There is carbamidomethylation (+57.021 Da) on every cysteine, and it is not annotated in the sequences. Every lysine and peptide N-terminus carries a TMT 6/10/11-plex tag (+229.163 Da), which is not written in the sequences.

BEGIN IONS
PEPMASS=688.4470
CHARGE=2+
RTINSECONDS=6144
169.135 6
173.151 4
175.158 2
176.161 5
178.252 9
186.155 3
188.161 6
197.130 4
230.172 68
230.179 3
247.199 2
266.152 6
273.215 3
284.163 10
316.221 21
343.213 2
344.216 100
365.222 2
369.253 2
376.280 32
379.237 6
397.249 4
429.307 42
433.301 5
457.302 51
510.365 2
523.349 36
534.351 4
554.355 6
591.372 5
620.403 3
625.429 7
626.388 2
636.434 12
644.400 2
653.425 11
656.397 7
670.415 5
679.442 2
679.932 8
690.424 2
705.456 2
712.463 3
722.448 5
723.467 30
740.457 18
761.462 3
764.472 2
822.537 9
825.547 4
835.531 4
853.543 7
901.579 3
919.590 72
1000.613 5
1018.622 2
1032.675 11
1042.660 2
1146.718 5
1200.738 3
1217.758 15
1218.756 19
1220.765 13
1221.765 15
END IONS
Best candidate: NLPVSIFK
P(correct): 99%
PTMs: only the fixed ones; Monoisotopic mass: 1374.8641 Da; Precursor mass error: +11.2 ppm; Backbone bonds with an ion: 7 of 7; Organism: Desulfitobacterium hafniense; Specificity: one end was not made by the enzyme; Residues whose order the peaks leave open: none
Fragment ions: 169.135: int(PV-CO), 197.130: int(PV), 230.172: cleaved tag, 266.152: int(PVS-H2O), 284.163: int(PVS), 316.221: a1+, 344.216: b1+, 376.280: y1+, 397.249: int(LPVS), 429.307: a2+, 457.302: b2+, 523.349: y2+, 554.355: b3+, 625.429: a4+, 636.434: y3+, 653.425: b4+, 679.442: precursor-H2O++, 679.932: precursor-NH3++, 705.456: y4-H2O+, 712.463: a5+, 722.448: b5-H2O+, 723.467: y4+, 740.457: b5+, 822.537: y5+, 825.547: a6+, 835.531: b6-H2O+, 853.543: b6+, 901.579: y6-H2O+, 919.590: y6+, 1000.613: b7+, 1032.675: y7+

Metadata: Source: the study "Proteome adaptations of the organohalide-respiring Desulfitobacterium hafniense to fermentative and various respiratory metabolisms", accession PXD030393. Biological source: Desulfitobacterium hafniense DCB-2. Digestion of the proteins employed trypsin. Instrument used: Orbitrap Fusion Lumos. Fragmentation used: HCD.